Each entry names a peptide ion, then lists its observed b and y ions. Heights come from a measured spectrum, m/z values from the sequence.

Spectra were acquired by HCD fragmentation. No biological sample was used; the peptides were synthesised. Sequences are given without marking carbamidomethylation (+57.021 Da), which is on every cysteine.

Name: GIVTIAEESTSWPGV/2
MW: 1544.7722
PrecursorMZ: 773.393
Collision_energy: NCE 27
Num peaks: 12
171.113 4 b2
175.108 1 y2
270.181 3 b3
272.160 100 y3
371.229 5 b4
458.240 9 y4
484.313 2 b5
555.350 3 b6
684.393 2 b7
813.435 3 b8
862.394 2 y8
900.467 4 b9

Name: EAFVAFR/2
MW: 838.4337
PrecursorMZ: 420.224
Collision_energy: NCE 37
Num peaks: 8
175.119 50 y1
201.087 13 b2
322.187 20 y2
348.155 1 b3
393.224 100 y3
492.293 60 y4
639.361 31 y5
710.398 5 y6

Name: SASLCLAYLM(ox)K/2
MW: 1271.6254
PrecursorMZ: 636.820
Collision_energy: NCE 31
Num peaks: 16
147.113 14 y1
159.076 52 b2
246.108 52 b3
294.148 47 y2
359.193 8 b4
407.232 34 y3
457.727 20 y7²⁺
514.269 6 y8²⁺
519.223 2 b5
570.296 47 y4
593.304 3 y10²⁺
641.333 64 y5
754.417 64 y6
914.447 100 y7
1027.531 20 y8
1114.563 22 y9

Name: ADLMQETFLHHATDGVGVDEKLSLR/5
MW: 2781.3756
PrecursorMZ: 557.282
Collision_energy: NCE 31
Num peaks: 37
175.119 52 y1
187.071 70 b2
249.157 25 y6³⁺
288.203 8 y2
300.155 48 b3
308.711 22 y5²⁺
373.232 52 y6²⁺
375.235 65 y3
391.559 10 y11³⁺
430.745 35 y7²⁺
480.280 20 y8²⁺
488.319 100 y4
508.790 95 y9²⁺
532.950 35 y15³⁺
578.636 40 y16³⁺
586.835 60 y11²⁺
616.331 25 y17³⁺
616.414 35 y5
644.349 30 y12²⁺
665.353 38 y18³⁺
688.297 12 b6
694.873 32 y13²⁺
699.036 65 y19³⁺
730.391 58 y14²⁺
742.050 60 y20³⁺
745.457 40 y6
784.736 35 y21³⁺
798.921 60 y15²⁺
828.416 25 y22³⁺
834.378 10 b15²⁺
860.484 75 y7
867.450 35 y16²⁺
923.992 12 y17²⁺
959.552 12 y8
997.526 10 y18²⁺
1016.573 73 y9
1172.663 18 y11

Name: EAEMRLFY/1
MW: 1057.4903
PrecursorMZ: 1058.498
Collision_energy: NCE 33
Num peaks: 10
201.087 6 b2
329.150 7 y2
330.130 31 b3
461.170 8 b4
598.335 7 y4
617.271 42 b5
729.375 100 y5
730.355 12 b6
877.424 35 b7
929.455 42 y7

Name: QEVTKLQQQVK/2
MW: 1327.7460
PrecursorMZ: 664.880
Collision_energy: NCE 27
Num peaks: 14
147.113 43 y1
246.181 29 y2
258.108 71 b2
357.177 43 b3
486.795 29 y8²⁺
502.298 29 y4
536.330 71 y9²⁺
591.828 14 b10²⁺
600.851 29 y10²⁺
630.357 57 y5
743.441 86 y6
871.536 57 y7
972.584 100 y8
1071.652 57 y9

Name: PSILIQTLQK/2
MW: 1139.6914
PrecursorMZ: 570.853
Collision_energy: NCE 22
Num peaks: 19
147.113 18 y1
185.092 48 b2
275.171 15 y2
298.176 59 b3
388.255 8 y3
411.260 67 b4
478.811 9 y8²⁺
489.303 30 y4
522.327 3 y9²⁺
524.344 40 b5
617.362 71 y5
652.403 18 b6
730.446 100 y6
753.451 5 b7
843.530 90 y7
866.535 6 b8
956.614 53 y8
994.593 14 b9
1043.646 34 y9